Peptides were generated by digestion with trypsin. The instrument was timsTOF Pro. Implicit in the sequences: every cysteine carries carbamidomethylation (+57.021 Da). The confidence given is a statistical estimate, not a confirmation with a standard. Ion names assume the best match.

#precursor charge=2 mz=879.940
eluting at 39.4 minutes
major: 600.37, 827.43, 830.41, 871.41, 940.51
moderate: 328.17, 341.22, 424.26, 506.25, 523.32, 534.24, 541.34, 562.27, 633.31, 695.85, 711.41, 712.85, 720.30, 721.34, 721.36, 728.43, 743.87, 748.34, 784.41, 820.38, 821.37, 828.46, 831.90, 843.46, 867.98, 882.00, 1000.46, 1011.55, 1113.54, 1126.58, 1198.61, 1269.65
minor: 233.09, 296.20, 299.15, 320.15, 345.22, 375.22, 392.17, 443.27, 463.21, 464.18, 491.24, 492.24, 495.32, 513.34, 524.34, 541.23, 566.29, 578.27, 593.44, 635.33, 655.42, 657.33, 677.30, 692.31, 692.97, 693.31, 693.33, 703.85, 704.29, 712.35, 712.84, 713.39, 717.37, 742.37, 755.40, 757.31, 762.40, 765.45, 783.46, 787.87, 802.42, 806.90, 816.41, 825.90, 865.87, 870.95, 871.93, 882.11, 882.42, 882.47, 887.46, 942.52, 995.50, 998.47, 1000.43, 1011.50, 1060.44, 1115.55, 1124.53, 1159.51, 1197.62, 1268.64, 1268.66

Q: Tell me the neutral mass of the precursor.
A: Taking the proton mass 1.00728 off the m/z and then multiplying by 2 gives 1757.865 Da.

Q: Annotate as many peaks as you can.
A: b3 = 328.17, y3 = 375.22, internal PMY = 392.17, b4 = 491.24, internal PMYAA = 534.24, b5 = 562.27, internal PDQPK = 566.29, y5 = 600.37, b6 = 633.31, y6-NH3 = 711.41, y6 = 728.43, b14(2+) = 742.37, b7 = 748.34, y15(2+) = 830.41, y7 = 843.46, parent-H2O(2+) = 870.95, y8 = 940.51, y9 = 1011.55, y10 = 1126.58, b11 = 1159.51, y11 = 1197.62, y12 = 1268.64

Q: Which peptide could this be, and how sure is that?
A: VPMYAADAPDQPKVEK, probability 99%

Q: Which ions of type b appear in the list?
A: b3, b4, b5, b6, b7, b11 and b14.

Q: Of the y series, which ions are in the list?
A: y3, y5, y6, y7, y8, y9, y10, y11, y12 and y15.

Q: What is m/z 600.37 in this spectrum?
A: That peak, m/z 600.37, is y5: the last 5 residues (PKVEK), charge 1+.